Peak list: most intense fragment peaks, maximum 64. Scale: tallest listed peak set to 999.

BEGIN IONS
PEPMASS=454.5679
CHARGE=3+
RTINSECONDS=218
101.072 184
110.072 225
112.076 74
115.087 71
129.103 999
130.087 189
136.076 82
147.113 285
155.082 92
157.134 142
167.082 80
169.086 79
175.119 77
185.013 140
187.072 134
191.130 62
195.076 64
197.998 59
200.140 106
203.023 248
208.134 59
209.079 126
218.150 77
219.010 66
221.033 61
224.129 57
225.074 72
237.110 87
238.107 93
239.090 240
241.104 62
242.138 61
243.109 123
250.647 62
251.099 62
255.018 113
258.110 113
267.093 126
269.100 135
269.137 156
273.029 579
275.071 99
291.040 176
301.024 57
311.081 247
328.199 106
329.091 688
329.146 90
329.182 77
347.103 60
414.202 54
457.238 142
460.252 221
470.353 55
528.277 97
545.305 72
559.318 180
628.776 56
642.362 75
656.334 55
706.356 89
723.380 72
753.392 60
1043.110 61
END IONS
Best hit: AKGEAAQM(ox)VNQAK
Probability: 0.99
Modified residues: oxidation on M8 | Calculated monoisotopic mass: 1360.6769 Da | Intensity explained: 32% | Bonds covered: 8 of 12 | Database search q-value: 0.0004 | From protein: Protein HflK (hflK, A0A0K2GI56) | Residues: 249-261 | Neutral mass: 1360.682 Da | Stretches of unproven order: A1-K2, G3-A5, N10-Q11
Peak identities:
immonium Q 101.072
y1-18 129.103
y1-17 130.087
y1 147.113
b2 200.140
y2 218.150
y3-18 328.199
y3-17 329.182
b5 457.238
y4 460.252
b6 528.277
y5 559.318
b7 656.334
y6 706.356

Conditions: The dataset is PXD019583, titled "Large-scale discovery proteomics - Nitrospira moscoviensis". Species: Nitrospira moscoviensis. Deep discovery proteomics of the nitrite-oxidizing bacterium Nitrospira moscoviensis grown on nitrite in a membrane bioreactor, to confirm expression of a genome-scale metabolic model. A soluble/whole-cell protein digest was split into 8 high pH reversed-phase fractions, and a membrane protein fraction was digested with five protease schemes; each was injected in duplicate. Conditions of this sample: strain: M-1; genome: NZ_CP011801.1; material: cells; medium: NOB mineral salts medium with nitrite; setting: membrane bioreactor, steady state; extract: membrane protein fraction (DDM solubilised). Proteolytic enzyme: trypsin. MS instrument: Q Exactive.